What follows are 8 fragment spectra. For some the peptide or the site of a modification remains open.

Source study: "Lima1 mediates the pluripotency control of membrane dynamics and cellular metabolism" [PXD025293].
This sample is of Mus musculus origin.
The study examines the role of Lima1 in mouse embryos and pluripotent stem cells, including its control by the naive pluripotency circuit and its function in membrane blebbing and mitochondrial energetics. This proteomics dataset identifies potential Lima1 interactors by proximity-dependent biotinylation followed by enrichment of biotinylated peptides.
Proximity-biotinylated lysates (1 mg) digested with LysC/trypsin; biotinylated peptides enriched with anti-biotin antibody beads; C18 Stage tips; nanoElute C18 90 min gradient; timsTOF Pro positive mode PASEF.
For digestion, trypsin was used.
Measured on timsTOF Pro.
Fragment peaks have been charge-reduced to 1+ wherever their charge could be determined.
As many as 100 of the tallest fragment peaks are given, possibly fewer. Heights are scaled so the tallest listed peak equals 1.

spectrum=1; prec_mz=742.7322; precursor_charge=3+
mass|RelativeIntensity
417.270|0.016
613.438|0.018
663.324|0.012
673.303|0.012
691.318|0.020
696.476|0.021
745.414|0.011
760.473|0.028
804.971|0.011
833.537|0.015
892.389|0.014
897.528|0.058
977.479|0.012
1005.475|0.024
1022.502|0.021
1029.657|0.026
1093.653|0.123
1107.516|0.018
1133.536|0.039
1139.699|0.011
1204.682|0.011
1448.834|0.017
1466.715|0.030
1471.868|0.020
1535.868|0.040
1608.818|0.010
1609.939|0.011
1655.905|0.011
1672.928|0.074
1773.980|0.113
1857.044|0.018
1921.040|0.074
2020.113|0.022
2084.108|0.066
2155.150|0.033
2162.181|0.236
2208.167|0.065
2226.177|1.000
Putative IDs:
* AAYFTHSNLQPVHM[Oxidation]ILVLR - 0.99
Fragment ions: p (2226.177), y9 (1093.653), y15 (1773.980), y14 (1672.928), y16 (1921.040), y17 (2084.108), y7 (897.528), y13 (1535.868), b10 (1133.536), y18 (2155.150), b13 (1466.715), y6 (760.473), y9-CH4SO (1029.657), b9 (1005.475), y17-CH4SO (2020.113), y6-CH4SO (696.476), y13-CH4SO (1471.868), b6 (691.318), y5 (613.438), y16-CH4SO (1857.044), y12 (1448.834), y7-CH4SO (833.537), b8 (892.389), b6-H2O (673.303), a9 (977.479), a6 (663.324), y14-NH3 (1655.905), y10-NH3 (1204.682)

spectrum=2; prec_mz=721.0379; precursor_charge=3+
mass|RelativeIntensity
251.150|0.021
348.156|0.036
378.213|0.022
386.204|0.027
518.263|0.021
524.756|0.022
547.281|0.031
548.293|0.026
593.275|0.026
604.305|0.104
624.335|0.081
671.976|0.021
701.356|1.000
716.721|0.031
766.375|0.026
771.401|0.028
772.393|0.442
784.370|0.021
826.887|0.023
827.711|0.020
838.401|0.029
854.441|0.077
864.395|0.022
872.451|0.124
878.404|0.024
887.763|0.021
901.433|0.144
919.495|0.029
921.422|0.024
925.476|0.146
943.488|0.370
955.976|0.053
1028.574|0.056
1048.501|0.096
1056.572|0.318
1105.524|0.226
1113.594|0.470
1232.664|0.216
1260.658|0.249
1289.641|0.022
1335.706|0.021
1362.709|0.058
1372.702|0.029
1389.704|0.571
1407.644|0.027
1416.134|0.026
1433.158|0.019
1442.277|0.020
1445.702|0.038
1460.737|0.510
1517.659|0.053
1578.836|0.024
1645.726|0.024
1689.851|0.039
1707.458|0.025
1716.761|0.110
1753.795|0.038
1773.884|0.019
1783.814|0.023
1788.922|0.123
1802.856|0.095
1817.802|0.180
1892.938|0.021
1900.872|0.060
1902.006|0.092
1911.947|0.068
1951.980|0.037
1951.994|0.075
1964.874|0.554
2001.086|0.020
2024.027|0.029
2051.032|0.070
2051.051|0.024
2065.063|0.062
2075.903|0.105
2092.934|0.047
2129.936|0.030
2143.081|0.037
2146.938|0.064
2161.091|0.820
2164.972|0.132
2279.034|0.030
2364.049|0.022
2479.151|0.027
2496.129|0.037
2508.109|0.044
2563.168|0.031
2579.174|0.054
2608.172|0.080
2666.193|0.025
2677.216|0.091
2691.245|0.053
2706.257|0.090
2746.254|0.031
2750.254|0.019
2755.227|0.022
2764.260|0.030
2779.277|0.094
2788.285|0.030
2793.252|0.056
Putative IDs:
* HLHVHFTALGFEAPGSGVER - 0.99
Fragment ions: y7 (701.356), p (2161.091), b12 (1389.704), b13 (1460.737), b10 (1113.594), y8 (772.393), b8 (943.488), b9 (1056.572), b11 (1260.658), y11 (1105.524), a11 (1232.664), b8-H2O (925.476), y9 (901.433), b7 (872.451), y6 (604.305), y10 (1048.501), b5 (624.335), b7-H2O (854.441), a9 (1028.574), y18^2+ (955.976), int(FEA) (348.156), y5 (547.281), y19 (2024.027), b6 (771.401), b6^2+ (386.204), b10-H2O^2+ (548.293), y13 (1289.641), y10^2+ (524.756), y18-H2O (1892.938), b2 (251.150), y17 (1773.884)

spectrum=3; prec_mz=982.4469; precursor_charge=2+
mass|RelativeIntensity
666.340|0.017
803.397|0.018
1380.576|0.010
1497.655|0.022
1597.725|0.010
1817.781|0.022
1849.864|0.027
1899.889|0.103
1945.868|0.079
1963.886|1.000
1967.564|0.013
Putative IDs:
* N[Deamidated]GYSM[Oxidation]NHQVIHWFWK - 0.30
* NGYSM[Oxidation]N[Deamidated]HQVIHWFWK - 0.15
Positional isomers that this scan does not fully resolve.
Fragment ions (first sequence): p (1963.886), b14 (1817.781), y5 (803.397), y4 (666.340)

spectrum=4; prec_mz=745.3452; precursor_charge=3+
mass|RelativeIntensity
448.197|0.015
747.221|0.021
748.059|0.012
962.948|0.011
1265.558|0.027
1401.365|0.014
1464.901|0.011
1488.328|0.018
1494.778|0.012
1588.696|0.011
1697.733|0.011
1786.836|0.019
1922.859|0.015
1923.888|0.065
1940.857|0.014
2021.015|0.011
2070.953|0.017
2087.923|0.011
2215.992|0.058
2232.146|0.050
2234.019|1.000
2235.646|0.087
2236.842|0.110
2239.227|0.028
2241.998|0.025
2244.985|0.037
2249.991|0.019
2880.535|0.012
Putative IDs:
* YFHVVIAGPQDSPFEGGTFK with a calcium ion in place of two protons (+37.947 Da) (unlocalised) - 0.40
Fragment ions: p (2234.019), y18 (1923.888), b11 (1265.558), y17 (1786.836), y19 (2070.953), b18-H2O (1922.859), b3 (448.197), b18 (1940.857), b19 (2087.923), y15 (1588.696)

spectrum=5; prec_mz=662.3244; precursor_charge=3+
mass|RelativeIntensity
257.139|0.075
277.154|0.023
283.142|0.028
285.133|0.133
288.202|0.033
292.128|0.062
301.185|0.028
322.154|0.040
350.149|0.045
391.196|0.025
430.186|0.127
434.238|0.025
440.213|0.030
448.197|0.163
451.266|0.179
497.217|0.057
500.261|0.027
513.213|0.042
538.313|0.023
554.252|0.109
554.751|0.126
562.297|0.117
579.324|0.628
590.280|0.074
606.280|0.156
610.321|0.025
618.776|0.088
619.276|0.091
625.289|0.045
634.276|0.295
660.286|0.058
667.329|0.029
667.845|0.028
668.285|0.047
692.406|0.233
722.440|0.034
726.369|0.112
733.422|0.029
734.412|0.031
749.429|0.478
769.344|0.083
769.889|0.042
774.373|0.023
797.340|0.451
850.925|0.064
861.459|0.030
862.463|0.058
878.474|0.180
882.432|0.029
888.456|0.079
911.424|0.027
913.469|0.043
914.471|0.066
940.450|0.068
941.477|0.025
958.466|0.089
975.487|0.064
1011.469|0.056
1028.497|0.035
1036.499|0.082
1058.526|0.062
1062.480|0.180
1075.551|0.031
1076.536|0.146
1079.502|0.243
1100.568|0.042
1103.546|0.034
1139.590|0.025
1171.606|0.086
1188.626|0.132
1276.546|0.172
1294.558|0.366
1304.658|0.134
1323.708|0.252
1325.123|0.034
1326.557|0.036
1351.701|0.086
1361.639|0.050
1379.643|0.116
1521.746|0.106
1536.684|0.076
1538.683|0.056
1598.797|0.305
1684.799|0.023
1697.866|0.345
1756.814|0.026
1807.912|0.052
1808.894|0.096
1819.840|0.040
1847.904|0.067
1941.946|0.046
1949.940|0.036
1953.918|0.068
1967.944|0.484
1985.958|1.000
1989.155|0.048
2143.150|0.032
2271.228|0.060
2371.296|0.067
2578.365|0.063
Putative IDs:
* HFYWYLT[Dehydrated]NEGIQYLR - 0.85
Fragment ions: y4 (579.324), y6 (749.429), b5 (797.340), b4 (634.276), y5 (692.406), y7 (878.474), y3 (451.266), b10-NH3 (1276.546), b3 (448.197), a4 (606.280), b2 (285.133), y10 (1188.626), b3-H2O (430.186), b8^2+ iso1 (554.751), y4-NH3 (562.297), b8^2+ (554.252), b9^2+ iso1 (619.276), b9^2+ (618.776), y10-NH3 (1171.606), y11 (1351.701), a5 (769.344), a2 (257.139), y14 (1847.904), y13^2+ (850.925), y8-NH3 (975.487), y9-NH3 (1058.526), int(FYW) (497.217), int(YWY) (513.213), y2 (288.202), y9 (1075.551), int(LT[Dehydrated]NE) (440.213), y11-NH3^2+ (667.845), y3-NH3 (434.238)

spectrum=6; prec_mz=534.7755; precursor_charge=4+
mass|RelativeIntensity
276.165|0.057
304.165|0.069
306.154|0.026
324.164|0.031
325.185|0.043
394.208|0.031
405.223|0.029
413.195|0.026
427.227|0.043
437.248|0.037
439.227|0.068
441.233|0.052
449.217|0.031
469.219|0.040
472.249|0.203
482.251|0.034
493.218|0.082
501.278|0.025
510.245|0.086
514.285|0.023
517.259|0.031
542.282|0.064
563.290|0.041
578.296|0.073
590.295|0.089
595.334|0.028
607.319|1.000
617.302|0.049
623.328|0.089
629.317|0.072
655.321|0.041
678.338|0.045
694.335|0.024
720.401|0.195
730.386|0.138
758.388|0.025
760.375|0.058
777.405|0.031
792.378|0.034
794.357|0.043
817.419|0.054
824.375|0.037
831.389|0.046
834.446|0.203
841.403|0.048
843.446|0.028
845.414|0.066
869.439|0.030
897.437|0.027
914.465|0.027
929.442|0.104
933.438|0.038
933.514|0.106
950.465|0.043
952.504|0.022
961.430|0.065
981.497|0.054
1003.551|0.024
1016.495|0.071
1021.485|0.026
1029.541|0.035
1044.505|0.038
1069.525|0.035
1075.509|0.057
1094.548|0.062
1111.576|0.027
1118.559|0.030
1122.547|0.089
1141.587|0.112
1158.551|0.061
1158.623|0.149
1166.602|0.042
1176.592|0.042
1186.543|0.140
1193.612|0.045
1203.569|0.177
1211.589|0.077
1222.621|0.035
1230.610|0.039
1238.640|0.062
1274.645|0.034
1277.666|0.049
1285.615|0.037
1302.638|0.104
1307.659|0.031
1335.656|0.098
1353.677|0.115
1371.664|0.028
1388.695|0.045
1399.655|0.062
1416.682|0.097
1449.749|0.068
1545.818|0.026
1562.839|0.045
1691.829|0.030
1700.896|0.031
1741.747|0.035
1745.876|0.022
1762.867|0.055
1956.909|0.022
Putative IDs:
* WSVHIAM[Oxidation]HPQVNIYS[Dehydrated]VTR - 0.75
* WSVHIAM[Oxidation]HPQVNIYSVT[Dehydrated]R - 0.10
Positional isomers that this scan does not fully resolve.
Fragment ions (first sequence): y5 (607.319), y7 (834.446), y6 (720.401), b10 (1203.569), y10 (1158.623), b10-NH3 (1186.543), y10-NH3 (1141.587), y8 (933.514), b11 (1302.638), b12 (1416.682), b5 (623.328), y5-NH3 (590.295), b4 (510.245), y5^2+ (304.165), y13-CH4SO (1449.749), int(PQVN) (439.227), b11-CH4SO (1238.640), b12-NH3 (1399.655), b9 (1075.509), y2 (276.165), y7-NH3 (817.419), y11-H2O (1277.666), b7 (841.403), a12 (1388.695), y14-CH4SO (1562.839), int(PQV) (325.185), y4-NH3 (427.227), int(HIAM[Oxidation]) (469.219), int(SVHI) (437.248), b11-NH3 (1285.615), a4 (482.251), a11 (1274.645), b7-CH4SO (777.405), int(SVH) (324.164), a5 (595.334), b8-CH4SO (914.465), int(SVH-H2O) (306.154), y15-H2O (1745.876)

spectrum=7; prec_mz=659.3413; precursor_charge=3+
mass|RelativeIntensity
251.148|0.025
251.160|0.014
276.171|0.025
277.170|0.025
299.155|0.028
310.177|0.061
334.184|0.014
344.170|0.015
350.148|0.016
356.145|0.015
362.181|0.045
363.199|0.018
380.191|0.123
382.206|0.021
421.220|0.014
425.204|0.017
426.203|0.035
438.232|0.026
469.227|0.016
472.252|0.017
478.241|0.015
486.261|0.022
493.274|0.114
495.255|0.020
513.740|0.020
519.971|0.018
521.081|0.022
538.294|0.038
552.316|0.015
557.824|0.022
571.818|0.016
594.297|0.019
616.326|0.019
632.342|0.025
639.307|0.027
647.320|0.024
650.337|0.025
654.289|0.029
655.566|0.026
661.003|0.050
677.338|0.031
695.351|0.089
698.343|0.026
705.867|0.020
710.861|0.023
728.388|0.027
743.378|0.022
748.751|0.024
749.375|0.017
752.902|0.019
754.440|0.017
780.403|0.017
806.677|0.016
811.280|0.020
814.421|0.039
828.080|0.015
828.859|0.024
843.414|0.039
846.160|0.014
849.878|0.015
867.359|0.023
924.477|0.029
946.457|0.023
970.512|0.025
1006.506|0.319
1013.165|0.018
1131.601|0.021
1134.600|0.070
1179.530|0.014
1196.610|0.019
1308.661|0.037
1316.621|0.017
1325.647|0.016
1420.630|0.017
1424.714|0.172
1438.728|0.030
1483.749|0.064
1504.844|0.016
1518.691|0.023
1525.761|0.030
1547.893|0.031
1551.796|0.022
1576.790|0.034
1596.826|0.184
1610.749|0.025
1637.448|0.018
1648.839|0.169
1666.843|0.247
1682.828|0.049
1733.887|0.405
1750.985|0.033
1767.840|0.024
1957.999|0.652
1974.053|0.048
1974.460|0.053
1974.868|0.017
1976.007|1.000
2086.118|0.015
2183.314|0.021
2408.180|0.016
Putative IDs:
* EIHLW[Oxidation]FKPEELIDYK - 0.90
Fragment ions: p (1976.007), y13 (1733.887), y8 (1006.506), b13 (1666.843), y12 (1596.826), b13-H2O (1648.839), b3 (380.191), b4 (493.274), b5 (695.351), y9 (1134.600), y11 (1483.749), y2 (310.177), b3-H2O (362.181), y4 (538.294), b5-H2O (677.338), b11 (1438.728), y10-H2O^2+ (632.342), b7 (970.512), b11-H2O^2+ (710.861), b12 (1551.796), y14^3+ (616.326), b9 (1196.610), y3 (425.204), y6 (780.403), b10 (1325.647), int(PEEL) (469.227), int(W[Oxidation]FK) (478.241), int(PEE) (356.145)

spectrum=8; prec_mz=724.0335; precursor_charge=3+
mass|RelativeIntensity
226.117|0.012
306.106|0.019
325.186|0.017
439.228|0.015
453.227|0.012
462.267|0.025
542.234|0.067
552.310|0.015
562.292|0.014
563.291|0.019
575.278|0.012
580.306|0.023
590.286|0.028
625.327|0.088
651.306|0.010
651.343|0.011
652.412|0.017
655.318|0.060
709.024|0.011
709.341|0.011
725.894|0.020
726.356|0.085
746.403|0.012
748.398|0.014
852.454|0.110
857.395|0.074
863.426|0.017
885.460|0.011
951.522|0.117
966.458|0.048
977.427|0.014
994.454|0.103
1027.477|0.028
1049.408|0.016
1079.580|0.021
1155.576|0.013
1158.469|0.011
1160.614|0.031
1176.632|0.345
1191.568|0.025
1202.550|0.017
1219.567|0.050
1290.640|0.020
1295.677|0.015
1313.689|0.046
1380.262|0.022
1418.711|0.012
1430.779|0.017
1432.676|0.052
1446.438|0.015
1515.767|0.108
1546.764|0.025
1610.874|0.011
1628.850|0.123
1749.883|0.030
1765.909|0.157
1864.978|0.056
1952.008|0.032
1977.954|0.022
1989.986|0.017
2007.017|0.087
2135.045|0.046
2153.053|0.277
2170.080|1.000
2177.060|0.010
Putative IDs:
* W[Dioxidation]SVHIAMHPQVNIYSVTR - 0.90
Fragment ions: p (2170.080), y10 (1176.632), y15 (1765.909), y14 (1628.850), y8 (951.522), y7 (852.454), y13 (1515.767), b8 (994.454), y5 (625.327), b6 (726.356), b7 (857.395), b4 (542.234), b5 (655.318), y16 (1864.978), b12 (1432.676), b10 (1219.567), a8 (966.458), y11 (1313.689), y17 (1952.008), a10 (1191.568), y4 (462.267), y10-NH3^2+ (580.306), b17-H2O (1977.954), y9 (1079.580), b2 (306.106), int(PQV) (325.186), int(PQVNI) (552.310), int(PQVN) (439.228), y11-H2O (1295.677), int(PQ) (226.117), int(HIAM) (453.227), y17^3+ (651.343), b11-NH3^2+ (651.306)